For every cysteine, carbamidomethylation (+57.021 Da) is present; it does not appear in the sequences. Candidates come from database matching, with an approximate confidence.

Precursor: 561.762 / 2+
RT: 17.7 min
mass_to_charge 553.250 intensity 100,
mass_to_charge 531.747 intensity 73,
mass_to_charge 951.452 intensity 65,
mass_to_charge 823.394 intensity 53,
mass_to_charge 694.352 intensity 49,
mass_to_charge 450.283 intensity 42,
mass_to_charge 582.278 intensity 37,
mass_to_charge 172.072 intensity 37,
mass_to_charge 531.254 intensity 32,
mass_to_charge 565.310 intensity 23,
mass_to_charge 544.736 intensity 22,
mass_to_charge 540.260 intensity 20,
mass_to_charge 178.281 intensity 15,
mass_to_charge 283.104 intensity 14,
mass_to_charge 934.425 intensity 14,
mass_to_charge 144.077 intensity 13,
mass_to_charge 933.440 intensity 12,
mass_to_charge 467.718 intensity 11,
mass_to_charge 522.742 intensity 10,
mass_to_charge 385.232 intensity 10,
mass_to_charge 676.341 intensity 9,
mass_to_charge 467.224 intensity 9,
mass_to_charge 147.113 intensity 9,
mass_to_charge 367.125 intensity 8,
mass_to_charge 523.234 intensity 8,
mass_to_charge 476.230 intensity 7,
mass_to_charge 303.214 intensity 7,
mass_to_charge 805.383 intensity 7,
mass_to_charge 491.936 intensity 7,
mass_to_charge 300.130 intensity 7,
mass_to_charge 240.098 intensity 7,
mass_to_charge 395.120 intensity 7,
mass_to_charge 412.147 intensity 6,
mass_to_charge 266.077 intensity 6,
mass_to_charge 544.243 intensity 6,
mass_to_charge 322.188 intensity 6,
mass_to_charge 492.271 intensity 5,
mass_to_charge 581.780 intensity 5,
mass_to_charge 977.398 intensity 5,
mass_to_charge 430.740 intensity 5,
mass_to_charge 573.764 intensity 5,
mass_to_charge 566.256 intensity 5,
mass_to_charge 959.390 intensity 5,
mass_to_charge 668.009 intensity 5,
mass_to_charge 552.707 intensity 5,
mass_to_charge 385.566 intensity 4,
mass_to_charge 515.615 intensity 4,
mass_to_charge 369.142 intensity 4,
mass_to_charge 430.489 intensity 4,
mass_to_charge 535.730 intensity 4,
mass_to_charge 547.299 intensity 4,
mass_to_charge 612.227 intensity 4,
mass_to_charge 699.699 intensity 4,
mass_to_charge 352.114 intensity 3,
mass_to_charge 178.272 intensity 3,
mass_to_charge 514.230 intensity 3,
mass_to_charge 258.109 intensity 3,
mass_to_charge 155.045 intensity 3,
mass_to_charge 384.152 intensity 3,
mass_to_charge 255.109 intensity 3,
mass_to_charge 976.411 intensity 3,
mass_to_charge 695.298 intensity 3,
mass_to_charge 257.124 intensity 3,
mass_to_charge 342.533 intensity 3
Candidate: [Carbamyl]-QQEEDFRK (70%)
Peak labels:
y1 147.113
y2 303.214
y3 450.283
y4 565.310
y5 694.352
y6 823.394
y7 951.452
y7++ 476.230
b1 172.072
b2 300.130
b7 976.411
y4-H2O 547.299
y5-H2O 676.341
y6-H2O 805.383
y7-H2O 933.440
y7-NH3 934.425
y7-H2O++ 467.224
y7-NH3++ 467.718
b2-NH3 283.104
b3-NH3 412.147
b7-NH3 959.390
a1 144.077
p-NH3++ 553.250
QE-H2O internal 240.098
QE internal 258.109

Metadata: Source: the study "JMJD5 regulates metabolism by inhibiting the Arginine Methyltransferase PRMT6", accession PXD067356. Species listed for the study: Homo sapiens and Mus musculus. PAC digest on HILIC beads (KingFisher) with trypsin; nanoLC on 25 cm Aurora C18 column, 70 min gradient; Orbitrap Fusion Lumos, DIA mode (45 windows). The sample: genotype: JMJD5 catalytically dead mutant. The proteins were cleaved with trypsin. Spectra from Orbitrap Fusion Lumos, fragmentation method HCD.